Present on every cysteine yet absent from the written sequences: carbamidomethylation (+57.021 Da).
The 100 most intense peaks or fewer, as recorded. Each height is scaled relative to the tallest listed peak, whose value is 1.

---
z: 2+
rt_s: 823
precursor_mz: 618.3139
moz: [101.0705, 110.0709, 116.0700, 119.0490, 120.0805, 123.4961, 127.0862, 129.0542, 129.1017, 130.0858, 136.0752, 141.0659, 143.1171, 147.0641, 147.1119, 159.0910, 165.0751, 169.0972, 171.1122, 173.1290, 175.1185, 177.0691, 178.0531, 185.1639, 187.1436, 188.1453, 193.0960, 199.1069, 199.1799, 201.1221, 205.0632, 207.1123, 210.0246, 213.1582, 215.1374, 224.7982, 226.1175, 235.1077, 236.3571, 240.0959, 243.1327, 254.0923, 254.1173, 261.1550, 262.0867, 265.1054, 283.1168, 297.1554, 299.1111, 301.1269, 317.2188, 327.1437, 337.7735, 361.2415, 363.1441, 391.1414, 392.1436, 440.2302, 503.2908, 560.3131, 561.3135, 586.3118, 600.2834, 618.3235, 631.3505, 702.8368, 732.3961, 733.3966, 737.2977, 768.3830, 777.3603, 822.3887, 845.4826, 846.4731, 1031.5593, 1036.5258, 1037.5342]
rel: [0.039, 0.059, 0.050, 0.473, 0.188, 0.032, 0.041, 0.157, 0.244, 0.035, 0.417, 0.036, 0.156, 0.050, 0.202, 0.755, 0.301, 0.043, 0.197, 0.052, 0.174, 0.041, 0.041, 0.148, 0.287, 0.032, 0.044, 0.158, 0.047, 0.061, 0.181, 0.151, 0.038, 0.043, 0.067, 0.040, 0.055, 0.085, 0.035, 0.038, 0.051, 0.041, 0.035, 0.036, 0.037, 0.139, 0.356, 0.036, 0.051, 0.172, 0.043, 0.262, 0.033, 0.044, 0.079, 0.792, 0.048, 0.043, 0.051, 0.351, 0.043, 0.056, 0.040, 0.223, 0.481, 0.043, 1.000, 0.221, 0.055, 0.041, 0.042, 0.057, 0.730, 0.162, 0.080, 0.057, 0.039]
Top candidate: M(+15.99)GWLTAGGSLAR
Certainty: 99%
Calculated mass: 1234.6128 Da; Matched intensity: 52%; Cleavages seen: 7 of 11; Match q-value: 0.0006; From protein: Major facilitator superfamily (MFS) profile domain-containing protein (DDB_G0272192, Q8T2G9); Residues: 429-440; Observed mass: 1234.613 Da; Residues whose order the peaks leave open: M1-G2, G8-A11
Annotated peaks:
175.1185	y1
503.2908	y5
560.3131	y6
631.3505	y7
732.3961	y8
845.4826	y9
1031.5593	y10
205.0632	b2
391.1414	b3
141.0659	b2-CH4SO
327.1437	b3-CH4SO
440.2302	b4-CH4SO
177.0691	a2
363.1441	a3
586.3118	precursor-CH4SO(2+)
173.1290	int(SL-CO)
187.1436	int(LT-CO)
201.1221	int(SL)
215.1374	int(LT)
159.0910	imm(W)
188.1453	int(LT-CO) M+1
392.1436	b3 M+1
561.3135	y6 M+1
733.3966	y8 M+1

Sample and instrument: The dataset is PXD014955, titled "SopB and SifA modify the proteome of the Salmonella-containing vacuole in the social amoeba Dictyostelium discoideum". Species listed for the study: Dictyostelium discoideum and Salmonella enterica subsp. enterica serovar Typhimurium str. 14028S. Sample details: fraction: gel slice 1. Protease: trypsin. Instrument: Q Exactive (fragmentation by HCD).